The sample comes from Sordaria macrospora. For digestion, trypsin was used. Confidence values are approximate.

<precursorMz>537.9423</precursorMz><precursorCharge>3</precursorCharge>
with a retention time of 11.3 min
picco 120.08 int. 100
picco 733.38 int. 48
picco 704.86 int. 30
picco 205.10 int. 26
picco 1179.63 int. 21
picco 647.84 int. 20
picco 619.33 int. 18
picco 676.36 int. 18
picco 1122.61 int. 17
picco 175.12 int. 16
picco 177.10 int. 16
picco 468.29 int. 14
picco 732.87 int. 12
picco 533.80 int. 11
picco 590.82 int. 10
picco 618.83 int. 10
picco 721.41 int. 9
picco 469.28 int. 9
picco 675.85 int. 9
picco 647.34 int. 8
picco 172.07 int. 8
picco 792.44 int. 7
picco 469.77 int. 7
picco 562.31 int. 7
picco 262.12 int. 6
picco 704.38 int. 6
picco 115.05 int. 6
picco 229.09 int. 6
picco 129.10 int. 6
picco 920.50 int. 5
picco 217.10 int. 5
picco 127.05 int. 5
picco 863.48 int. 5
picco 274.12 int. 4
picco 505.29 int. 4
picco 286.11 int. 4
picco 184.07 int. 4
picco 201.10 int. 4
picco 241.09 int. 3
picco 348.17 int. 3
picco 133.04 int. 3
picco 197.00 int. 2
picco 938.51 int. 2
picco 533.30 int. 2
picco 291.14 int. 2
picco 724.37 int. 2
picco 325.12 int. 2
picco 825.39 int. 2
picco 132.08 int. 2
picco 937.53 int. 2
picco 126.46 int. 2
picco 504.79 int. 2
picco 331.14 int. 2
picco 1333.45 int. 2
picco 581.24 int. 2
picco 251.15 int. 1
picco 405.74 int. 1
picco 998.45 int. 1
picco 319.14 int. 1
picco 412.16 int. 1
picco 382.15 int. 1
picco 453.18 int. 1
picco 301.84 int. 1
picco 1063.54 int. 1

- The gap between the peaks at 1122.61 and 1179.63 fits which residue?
  The peaks are 57.02 apart, matching glycine (G) with residue mass 57.02.

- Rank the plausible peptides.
  FGGGGGGGGAGAAGGRPPVR [0.99]

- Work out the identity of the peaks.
  F immonium 120.08, b2 205.10, y14 1179.63, y13 1122.61, y1 175.12, a2 177.10, y4 468.29, y19(2+) 732.87, y15(2+) 618.83, y7-NH3 721.41, y17(2+) 675.85, y16(2+) 647.34, GGG internal 172.07, y8-NH3 792.44, b3 262.12, GG internal 115.05, GGGG internal 229.09, y10-NH3 920.50, y9-NH3 863.48, y12(2+) 533.30, a4 291.14, y10 937.53, y11(2+) 504.79, b4 319.14

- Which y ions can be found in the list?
  y1, y4, y10, y11, y12, y13, y14, y15, y16, y17 and y19.

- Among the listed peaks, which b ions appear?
  b2, b3 and b4.